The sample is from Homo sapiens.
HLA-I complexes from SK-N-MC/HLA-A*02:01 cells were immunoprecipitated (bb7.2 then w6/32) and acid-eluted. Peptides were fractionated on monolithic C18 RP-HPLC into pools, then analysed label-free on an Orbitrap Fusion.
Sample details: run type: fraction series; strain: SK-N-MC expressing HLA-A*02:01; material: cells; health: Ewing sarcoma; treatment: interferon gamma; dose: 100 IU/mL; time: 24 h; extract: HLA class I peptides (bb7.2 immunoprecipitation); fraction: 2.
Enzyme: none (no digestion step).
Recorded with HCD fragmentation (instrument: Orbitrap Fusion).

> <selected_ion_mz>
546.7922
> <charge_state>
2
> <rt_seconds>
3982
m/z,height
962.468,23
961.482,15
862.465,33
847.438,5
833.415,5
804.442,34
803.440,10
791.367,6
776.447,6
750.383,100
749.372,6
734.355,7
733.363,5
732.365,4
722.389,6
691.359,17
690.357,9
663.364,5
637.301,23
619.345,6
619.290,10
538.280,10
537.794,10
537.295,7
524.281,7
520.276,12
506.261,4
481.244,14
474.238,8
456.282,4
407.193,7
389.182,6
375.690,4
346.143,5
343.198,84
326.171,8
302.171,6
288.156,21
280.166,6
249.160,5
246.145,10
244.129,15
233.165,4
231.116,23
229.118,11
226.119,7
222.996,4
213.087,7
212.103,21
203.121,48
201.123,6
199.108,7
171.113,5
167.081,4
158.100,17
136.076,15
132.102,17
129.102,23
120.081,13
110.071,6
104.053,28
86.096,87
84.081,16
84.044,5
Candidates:
* MVDKYIPNI | 99%
Mods: none
Calculated monoisotopic mass: 1091.5685 Da
Share of listed intensity explained: 68%
Cleavages seen: 7 of 8
Protein match: Condensin-2 complex subunit D3 (NCAPD3, P42695)
Location: 975-983
Observed mass: 1091.570 Da
Stretches of unproven order: M1-V2
Matched peaks:
y1 132.102
y2 246.145
y3 343.198
y4 456.282
y5 619.345
y7 862.465
b2 231.116
b3 346.143
b4 474.238
b5 637.301
b6 750.383
b7 847.438
b8 961.482
b8^2 481.244
y2-NH3 229.118
y3-NH3 326.171
b5-H2O 619.290
b6-NH3 733.363
a2 203.121
a6 722.389
prec-NH3^2 538.280
PN internal 212.103
DK internal 244.129
DKY internal 407.193
VDKY internal 506.261
DKYI internal 520.276
Imm-K-NH3 84.081
Imm-L/I 86.096
Imm-M 104.053
Imm-Y 136.076